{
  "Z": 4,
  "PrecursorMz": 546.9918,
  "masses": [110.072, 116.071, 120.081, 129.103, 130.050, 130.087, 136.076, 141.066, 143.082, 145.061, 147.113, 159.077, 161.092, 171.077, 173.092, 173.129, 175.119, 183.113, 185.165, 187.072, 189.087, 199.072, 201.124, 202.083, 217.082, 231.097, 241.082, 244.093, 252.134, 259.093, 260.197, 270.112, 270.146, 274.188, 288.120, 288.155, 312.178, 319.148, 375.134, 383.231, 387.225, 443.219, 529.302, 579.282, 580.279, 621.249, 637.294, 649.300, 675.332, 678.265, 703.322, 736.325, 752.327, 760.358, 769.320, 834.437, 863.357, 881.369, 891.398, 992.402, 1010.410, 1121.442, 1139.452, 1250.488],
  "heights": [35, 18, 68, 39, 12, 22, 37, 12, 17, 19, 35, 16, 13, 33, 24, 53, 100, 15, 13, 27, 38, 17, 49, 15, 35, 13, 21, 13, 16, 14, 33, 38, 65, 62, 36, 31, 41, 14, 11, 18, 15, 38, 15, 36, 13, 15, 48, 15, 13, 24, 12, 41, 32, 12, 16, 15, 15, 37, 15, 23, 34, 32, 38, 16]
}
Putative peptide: ISSLVSGGESEEEEDGHMHR (confidence 0.99)
Molecular formula: C87H137N27O37S
Calculated mass: 2183.9389 Da
Precursor mass error: -0.4 ppm
Intensity explained: 57%
Backbone bonds with an ion: 12 of 19
Measured neutral mass: 2183.938 Da
Assigned peaks: y1 = 175.119 | b3-H2O = 270.146 | a2 = 173.129 | b2 = 201.124 | y5 = 637.294 | y2 = 312.178 | internal ES-CO = 189.087 | y3 = 443.219 | y9 = 1139.452 | y7 = 881.369 | internal ES = 217.082 | immonium H = 110.072 | y8 = 1010.410 | y9-H2O = 1121.442 | y6 = 752.327 | b3 = 288.155 | internal GE = 187.072 | y11^2 = 678.265 | y8-H2O = 992.402 | internal EE-H2O = 241.082 | internal SG = 145.061 | b4-H2O = 383.231 | internal ES-H2O = 199.072 | y10-H2O = 1250.488 | internal GE-CO = 159.077 | internal SGG = 202.083 | y7-H2O = 863.357 | internal SSLV = 387.225 | b2-H2O = 183.113 | internal EE = 259.093 | internal EE-CO = 231.097 | y4 = 580.279 | internal GGE = 244.093

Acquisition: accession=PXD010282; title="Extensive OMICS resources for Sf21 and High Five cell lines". Organisms in this study: Spodoptera frugiperda and Trichoplusia ni. Sample conditions: strain: Sf21; material: cells; extract: tryptic peptides, high pH reversed-phase prefractionated; method: MaxQuant Andromeda peak list, HCD FTMS. Digestion of the proteins employed trypsin. Peaks come from MaxQuant's processed lists, in which most multiply charged fragments are given as 1+.